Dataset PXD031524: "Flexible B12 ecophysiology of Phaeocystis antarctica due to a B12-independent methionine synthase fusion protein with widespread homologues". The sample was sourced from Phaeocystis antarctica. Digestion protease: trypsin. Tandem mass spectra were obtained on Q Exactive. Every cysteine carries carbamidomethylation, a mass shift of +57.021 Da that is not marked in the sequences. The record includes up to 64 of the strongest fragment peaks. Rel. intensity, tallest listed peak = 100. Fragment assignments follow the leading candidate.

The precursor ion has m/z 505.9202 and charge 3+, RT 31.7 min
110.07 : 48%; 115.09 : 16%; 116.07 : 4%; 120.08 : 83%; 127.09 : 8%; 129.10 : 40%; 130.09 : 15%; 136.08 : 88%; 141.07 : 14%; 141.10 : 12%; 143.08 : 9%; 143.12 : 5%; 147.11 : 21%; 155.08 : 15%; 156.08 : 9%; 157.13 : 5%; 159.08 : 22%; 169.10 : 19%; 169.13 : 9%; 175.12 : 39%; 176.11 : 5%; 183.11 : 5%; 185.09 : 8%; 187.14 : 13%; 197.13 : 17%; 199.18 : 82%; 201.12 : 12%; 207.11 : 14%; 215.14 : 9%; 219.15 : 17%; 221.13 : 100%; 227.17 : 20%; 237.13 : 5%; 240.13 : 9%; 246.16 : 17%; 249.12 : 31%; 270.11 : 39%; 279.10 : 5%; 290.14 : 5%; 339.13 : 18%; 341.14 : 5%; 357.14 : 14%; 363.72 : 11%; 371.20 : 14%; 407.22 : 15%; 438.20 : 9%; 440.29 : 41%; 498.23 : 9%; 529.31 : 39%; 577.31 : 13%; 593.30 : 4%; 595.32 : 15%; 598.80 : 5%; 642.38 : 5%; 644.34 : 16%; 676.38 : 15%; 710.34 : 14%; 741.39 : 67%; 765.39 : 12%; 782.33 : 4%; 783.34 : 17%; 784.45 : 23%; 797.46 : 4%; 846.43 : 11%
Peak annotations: 147.11 [y1 +K]; 529.31 [y4 +ERP]; 644.34 [y5 +D]; 741.39 [y6 +P]; 371.20 [y6 2+]; 598.80 [y11 2+]; 249.12 [b2 +TF]; 129.10 [y1-H2O]; 130.09 [y1-NH3]; 221.13 [a2]; 270.11 [int(PGD)]; 341.14 [int(APGD)]; 357.14 [int(PGDS)]; 498.23 [int(PDER)]; 120.08 [imm(F)]
Best candidate: TFAPGDSVPDERPK 0.90
Elemental formula: C66H102N18O23 | Calculated monoisotopic mass: 1514.7365 Da | Matched intensity: 38% | Bond coverage: 6 of 13 | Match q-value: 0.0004 | Neutral mass: 1514.739 Da | Order not fixed by the main ion series: T1-F2, P4-V8, E11-P13